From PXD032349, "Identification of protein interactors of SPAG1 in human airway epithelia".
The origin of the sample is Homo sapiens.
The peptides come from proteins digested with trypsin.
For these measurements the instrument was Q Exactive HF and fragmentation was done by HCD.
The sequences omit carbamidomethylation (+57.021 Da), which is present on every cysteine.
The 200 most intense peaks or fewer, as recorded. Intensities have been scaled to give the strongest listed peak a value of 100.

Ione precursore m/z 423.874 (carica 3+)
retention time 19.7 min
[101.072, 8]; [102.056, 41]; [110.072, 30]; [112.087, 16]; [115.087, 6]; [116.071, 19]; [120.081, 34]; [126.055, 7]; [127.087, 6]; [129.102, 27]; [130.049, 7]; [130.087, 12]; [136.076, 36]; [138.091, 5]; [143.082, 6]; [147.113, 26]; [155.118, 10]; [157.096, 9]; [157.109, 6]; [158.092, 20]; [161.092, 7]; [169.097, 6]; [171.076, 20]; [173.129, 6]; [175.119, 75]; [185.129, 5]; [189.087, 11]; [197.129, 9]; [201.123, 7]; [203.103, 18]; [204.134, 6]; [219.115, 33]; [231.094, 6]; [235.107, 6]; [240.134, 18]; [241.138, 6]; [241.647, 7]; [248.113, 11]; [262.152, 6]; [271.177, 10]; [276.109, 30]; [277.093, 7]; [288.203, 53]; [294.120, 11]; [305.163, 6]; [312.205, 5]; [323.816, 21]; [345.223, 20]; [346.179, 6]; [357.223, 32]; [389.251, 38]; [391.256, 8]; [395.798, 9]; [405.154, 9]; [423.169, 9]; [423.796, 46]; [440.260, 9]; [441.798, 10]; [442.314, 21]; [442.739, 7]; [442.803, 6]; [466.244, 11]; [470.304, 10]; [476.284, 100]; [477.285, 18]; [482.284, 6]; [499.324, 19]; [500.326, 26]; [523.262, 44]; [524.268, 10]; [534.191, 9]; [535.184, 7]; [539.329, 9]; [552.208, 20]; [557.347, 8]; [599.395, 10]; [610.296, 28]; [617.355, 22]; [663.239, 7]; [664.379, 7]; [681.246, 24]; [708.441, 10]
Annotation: 102.06: immonium E, 110.07: immonium H, 112.09: immonium R-NH3, 157.11: y1-H2O, 158.09: y1-NH3, 175.12: y1, 271.18: y2-NH3, 276.11: b2-H2O, 277.09: b2-NH3, 288.20: y2, 294.12: b2, 389.25: y3, 405.15: b3-H2O, 476.28: y4, 477.29: y4 iso1, 534.19: b4-H2O, 535.18: b4-NH3, 552.21: b4, 663.24: b5-H2O, 681.25: b5
Peptide: [Acetyl]-NHEEEISTLR
Estimated probability: 0.90
Modified residues: acetylation on the N-terminus
Monoisotopic mass: 1268.5997 Da
Bond coverage: 7 of 9
Residues the ladder does not order: N1-H2